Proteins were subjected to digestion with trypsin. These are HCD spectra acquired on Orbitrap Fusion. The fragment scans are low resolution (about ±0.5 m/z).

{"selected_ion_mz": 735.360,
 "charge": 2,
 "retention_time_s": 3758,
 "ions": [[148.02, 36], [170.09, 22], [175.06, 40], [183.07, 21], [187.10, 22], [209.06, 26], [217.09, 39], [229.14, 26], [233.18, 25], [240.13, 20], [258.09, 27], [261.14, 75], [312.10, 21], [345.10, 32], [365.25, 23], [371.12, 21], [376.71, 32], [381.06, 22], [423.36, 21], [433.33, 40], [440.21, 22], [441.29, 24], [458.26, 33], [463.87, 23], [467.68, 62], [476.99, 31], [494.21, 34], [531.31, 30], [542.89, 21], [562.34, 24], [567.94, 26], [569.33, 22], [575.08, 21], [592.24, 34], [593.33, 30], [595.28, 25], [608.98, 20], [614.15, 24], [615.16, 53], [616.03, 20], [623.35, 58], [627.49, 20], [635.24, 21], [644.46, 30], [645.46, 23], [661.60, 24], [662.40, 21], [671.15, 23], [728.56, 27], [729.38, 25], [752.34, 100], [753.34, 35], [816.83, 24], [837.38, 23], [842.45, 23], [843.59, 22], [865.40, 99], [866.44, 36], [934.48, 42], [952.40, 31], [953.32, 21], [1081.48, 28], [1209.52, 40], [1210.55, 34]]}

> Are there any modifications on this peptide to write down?
None.

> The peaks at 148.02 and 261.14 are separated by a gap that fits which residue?
For a gap of 113.12, the match is leucine or isoleucine (L/I), with residue mass 113.08.

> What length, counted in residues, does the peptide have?
Length: 13 residues.

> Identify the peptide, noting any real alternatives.
HATALEELSEQLE (very strong, 99%)

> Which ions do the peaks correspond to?
y1+ (148.02) | b2+ (209.06) | y2+ (261.14) | b6++ (312.10) | y3-H2O+ (371.12) | b7++ (376.71) | b4+ (381.06) | b8++ (433.33) | b5+ (494.21) | a6+ (595.28) | b6+ (623.35) | b7+ (752.34) | b7+ 13C (753.34) | a8+ (837.38) | b8+ (865.40) | b8+ 13C (866.44) | b9+ (952.40) | b9+ 13C (953.32) | b10+ (1081.48) | b11+ (1209.52) | b11+ 13C (1210.55)

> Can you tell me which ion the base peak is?
Peak m/z 752.34 -> b7+: the first 7 residues (HATALEE), charge 1+.

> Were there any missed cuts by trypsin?
None were missed.

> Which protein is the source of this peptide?
Myosin-10 (MYH10, P35580), residues 1201 to 1213.